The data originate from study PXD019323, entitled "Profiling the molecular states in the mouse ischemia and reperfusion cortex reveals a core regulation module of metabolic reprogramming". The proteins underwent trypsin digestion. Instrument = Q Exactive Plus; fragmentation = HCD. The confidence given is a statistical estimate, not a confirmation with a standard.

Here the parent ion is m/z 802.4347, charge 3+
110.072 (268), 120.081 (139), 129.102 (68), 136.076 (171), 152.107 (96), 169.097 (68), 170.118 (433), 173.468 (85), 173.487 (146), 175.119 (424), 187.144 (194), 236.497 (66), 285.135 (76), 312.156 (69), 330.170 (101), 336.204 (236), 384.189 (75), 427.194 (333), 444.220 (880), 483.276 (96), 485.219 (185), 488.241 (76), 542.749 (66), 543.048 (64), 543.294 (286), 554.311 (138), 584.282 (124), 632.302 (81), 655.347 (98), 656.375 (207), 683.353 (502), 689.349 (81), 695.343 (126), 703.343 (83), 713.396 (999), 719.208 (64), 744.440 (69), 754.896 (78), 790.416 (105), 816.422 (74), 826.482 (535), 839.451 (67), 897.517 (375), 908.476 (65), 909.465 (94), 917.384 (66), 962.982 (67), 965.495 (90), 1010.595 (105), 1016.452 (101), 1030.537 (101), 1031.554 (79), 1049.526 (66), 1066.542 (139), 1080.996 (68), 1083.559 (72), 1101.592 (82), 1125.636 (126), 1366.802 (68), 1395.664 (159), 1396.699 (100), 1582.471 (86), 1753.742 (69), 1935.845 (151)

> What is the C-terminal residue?
Arginine, written R.

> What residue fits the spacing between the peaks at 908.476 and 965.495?
Peak-to-peak difference 57.019; matches glycine (G), residue mass 57.021.

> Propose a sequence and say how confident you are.
VVHFAEPGAGTK(+86.04)DLALGLVPGDR
Chance of being right: 0.90

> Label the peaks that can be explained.
110.072: Imm-H, 120.081: Imm-F, 175.119: y1, 285.135: internal HF, 330.170: internal K(+86.04)D, 336.204: b3, 384.189: internal PGAGT, 427.194: y4-17, 444.220: y4, 483.276: b4, 485.219: internal HFAE, 488.241: internal GTK(+86.04)D, 543.294: y5, 554.311: b5, 656.375: y6, 683.353: b6, 689.349: b13-18^2, 713.396: y7, 754.896: b14^2, 790.416: b15^2, 826.482: y8, 897.517: y9, 908.476: b9, 965.495: b10, 1010.595: y10, 1066.542: b11, 1125.636: y11

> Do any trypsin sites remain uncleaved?
It has none.

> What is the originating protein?
Unconventional myosin-XVIIIa (Myo18a, Q9JMH9), residues 253 to 275.

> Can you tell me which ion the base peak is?
m/z 713.396 is due to y7, that is, the last 7 residues (GLVPGDR), charge 1+.

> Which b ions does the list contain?
b3, b4, b5, b6, b9, b10, b11, b14 and b15.